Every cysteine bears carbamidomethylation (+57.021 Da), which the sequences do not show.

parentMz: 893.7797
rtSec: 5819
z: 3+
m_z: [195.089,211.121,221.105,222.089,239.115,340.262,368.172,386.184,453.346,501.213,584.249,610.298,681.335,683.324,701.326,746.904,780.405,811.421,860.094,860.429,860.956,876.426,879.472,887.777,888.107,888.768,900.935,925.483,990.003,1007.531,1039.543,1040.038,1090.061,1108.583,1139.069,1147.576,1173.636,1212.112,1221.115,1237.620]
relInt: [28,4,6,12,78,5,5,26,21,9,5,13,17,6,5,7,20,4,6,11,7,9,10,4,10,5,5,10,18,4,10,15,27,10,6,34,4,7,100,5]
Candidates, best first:
1. THFDTVEEVERVETQVVAGTNYR | 99%
Modifications: none
Elemental formula: C115H179N33O41
Precursor error: +8.8 ppm
Bonds covered: 17 of 22
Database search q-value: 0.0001
Species: Ixodes scapularis
Observed mass: 2678.317 Da
Peak annotations: y5 (610.298), y6 (681.335), y7 (780.405), y8 (879.472), y9 (1007.531), y10 (1108.583), y11 (1237.620), y13++ (746.904), y14++ (811.421), y15++ (860.956), y16++ (925.483), y17++ (990.003), y18++ (1039.543), y19++ (1090.061), y20++ (1147.576), y21++ (1221.115), y22+++ (860.094), b2 (239.115), b3 (386.184), b4 (501.213), b6 (701.326), b15++ (900.935), y20-NH3++ (1139.069), y21-H2O++ (1212.112), b2-H2O (221.105), b3-H2O (368.172), b5-H2O (584.249), b6-H2O (683.324), a2 (211.121), p-H2O+++ (887.777), p-NH3+++ (888.107), y22+++ isotope (860.429), y18++ isotope (1040.038)

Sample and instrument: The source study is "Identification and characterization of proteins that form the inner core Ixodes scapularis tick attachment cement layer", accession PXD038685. The study covers Ixodes scapularis and Oryctolagus cuniculus. The sample: extract: urea protein extract, trypsin digest. Cleaved with trypsin. Measurements were performed with Q Exactive HF as the instrument.